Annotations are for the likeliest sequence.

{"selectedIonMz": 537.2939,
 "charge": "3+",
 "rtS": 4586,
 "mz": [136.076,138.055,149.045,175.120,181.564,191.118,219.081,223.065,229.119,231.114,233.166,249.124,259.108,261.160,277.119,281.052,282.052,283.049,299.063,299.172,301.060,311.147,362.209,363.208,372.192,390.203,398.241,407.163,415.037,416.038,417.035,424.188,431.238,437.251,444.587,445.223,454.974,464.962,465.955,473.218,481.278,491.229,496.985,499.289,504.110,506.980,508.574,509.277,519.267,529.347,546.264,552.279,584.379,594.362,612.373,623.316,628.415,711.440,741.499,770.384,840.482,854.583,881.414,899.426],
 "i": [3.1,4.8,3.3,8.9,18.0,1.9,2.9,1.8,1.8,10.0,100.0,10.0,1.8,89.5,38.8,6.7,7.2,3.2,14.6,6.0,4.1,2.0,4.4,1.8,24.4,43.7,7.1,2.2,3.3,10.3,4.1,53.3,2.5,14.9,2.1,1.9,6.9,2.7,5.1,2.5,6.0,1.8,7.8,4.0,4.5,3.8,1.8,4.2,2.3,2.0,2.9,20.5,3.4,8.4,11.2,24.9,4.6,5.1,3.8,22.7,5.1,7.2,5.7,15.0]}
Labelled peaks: 175.12 = y1 +R; 437.25 = y3 +YV; 552.28 = y4 +D; 623.32 = y5 +A; 770.38 = y6 +F; 899.43 = y7 +E; 299.17 = b2 +K[+42.0106]Q; 398.24 = b3 +V; 499.29 = b4 +T; 612.37 = b5 +L; 711.44 = b6 +V; 840.48 = b7 +E; 881.41 = y7-H2O; 481.28 = b4-H2O; 594.36 = b5-H2O; 584.38 = a5; 136.08 = imm. Y
Candidate: K[+42.0106]QVTLVEFADYVR
Confidence: 0.99
Alternative assignments: -
Elemental formula: C74H116N18O22
Calculated monoisotopic mass: 1608.8512 Da
Mass error: +5.4 ppm
Intensity explained: 24%
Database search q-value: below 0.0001
Protein match: Trans-aconitate 3-methyltransferase (TMT1, P32643)
Organism: Saccharomyces cerevisiae
Neutral mass: 1608.860 Da

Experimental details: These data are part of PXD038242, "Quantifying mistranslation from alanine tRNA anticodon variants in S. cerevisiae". Sample origin: Saccharomyces cerevisiae. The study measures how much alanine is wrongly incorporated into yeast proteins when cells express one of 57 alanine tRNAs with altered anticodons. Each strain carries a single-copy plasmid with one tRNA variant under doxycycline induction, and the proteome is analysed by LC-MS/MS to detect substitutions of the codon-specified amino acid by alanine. Sample details: material: cells; medium: medium lacking leucine and uracil. Cleavage enzyme: trypsin. Spectra were acquired by HCD fragmentation; the instrument was Orbitrap Eclipse.